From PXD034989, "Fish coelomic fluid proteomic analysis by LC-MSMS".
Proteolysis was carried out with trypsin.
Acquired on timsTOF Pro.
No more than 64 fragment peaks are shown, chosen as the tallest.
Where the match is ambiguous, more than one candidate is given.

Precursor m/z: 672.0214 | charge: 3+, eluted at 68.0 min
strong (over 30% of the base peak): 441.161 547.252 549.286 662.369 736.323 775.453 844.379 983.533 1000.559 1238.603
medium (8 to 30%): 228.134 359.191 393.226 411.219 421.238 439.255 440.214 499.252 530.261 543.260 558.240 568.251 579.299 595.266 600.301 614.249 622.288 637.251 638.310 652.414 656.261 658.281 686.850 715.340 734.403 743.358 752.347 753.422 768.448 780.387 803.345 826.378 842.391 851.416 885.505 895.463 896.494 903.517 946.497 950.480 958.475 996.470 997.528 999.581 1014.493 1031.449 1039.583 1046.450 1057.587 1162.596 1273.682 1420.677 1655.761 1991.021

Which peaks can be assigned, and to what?
549.286 y5, 662.369 y6, 775.453 y7, 903.517 y8, 1000.559 y9, 1057.587 y10, 734.403 y14^2, 547.252 b5, 715.340 b7, 844.379 b8, 1014.493 b10, 359.191 y3-H2O, 885.505 y8-H2O, 983.533 y9-NH3, 1039.583 y10-H2O, 780.387 b8-CH4SO, 826.378 b8-H2O, 996.470 b10-H2O, 228.134 internal-IN, 411.219 internal-PAEL

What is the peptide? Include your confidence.
TAINM(+15.99)PAELGPQIITAETK
How sure: almost certain, 99%
Other possibilities: none found

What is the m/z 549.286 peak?
For m/z 549.286, the assignment is y5: the last 5 residues (TAETK), charge 1+.